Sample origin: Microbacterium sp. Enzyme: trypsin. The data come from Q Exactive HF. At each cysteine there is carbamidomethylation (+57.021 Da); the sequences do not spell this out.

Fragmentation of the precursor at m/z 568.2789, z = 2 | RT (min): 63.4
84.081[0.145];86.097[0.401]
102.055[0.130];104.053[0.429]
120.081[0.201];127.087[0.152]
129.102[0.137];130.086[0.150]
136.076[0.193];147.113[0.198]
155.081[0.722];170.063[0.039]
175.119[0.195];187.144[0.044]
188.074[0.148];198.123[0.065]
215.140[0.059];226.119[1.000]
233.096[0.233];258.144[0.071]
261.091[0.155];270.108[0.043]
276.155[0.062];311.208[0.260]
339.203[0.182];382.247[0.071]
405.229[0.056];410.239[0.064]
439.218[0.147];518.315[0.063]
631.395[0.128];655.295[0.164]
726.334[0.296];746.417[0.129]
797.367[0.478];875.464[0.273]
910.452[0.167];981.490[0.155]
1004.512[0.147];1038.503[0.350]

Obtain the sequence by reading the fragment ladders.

The precursor is at m/z 568.2789, its charge is 2+, and its neutral mass is 1134.543 Da.

y series | from C-terminus | start H2O + H+ (19.018):
y1 175.119: +156.101 = R
y3 405.229: +230.110 = possibly E + T, or M + V (order not shown)
y4 518.315: +113.086 = L/I
y5 631.395: +113.080 = L/I
y6 746.417: +115.022 = D
y7 875.464: +129.047 = E
y8 1004.512: +129.048 = E
Subtract the last y ion from the whole peptide (MH+): 131.04 = M

These steps get as far as MEEDLL[230.110]R, leaving the gaps open. L stands for leucine or isoleucine, which have the same mass.

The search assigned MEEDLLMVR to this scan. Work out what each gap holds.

MV weighs 230.109, for the gap of 230.110.
The whole peptide comes to 1134.541 Da, against 1134.543 measured.

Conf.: confident
Ion assignments: {"L/I immonium": 86.097, "E immonium": 102.055, "M immonium": 104.053, "y1+": 175.119, "a2+": 233.096, "b2+": 261.091, "y3+": 405.229, "y4+": 518.315, "y5+": 631.395, "y6+": 746.417, "y7+": 875.464, "y8+": 1004.512}